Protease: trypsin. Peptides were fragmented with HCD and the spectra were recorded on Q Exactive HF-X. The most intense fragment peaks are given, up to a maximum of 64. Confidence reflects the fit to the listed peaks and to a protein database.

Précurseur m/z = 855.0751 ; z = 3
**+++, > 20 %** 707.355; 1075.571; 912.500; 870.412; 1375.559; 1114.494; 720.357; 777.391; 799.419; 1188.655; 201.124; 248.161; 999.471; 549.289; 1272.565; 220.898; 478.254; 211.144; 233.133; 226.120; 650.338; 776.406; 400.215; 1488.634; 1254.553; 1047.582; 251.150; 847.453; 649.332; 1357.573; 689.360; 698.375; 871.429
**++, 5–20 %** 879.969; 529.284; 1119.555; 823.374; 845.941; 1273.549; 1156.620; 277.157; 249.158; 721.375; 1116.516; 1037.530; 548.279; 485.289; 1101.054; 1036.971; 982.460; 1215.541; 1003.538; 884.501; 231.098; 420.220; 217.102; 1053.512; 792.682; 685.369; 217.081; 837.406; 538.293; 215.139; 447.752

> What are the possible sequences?
#1 LRQWNTLYLCGTDEYGTATETK [99%]

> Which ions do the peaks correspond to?
y7 (707.355), b8 (1075.571), b7 (912.500), y8 (870.412), y13 (1375.559), y10 (1114.494), b6 (799.419), b9 (1188.655), y2 (248.161), y9 (999.471), y5 (549.289), y12 (1272.565), y4 (478.254), y6 (650.338), b6^2 (400.215), y14 (1488.634), y12-18 (1254.553), a8 (1047.582), y13-18 (1357.573), y7-18 (689.360), b5 (698.375), b8-18^2 (529.284), LY internal (277.157), LY-28 internal (249.158), y11 (1215.541), TE internal (231.098), LC internal (217.102), TD internal (217.081), b8^2 (538.293), TL internal (215.139), b7-18^2 (447.752)

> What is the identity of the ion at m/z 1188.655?
Peak m/z 1188.655 -> b9: the first 9 residues (LRQWNTLYL), charge 1+.

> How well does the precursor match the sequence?
Referenced to the computed m/z of 855.0760, the error is -1.0 ppm.

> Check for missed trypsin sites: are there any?
1, C-terminal to R2.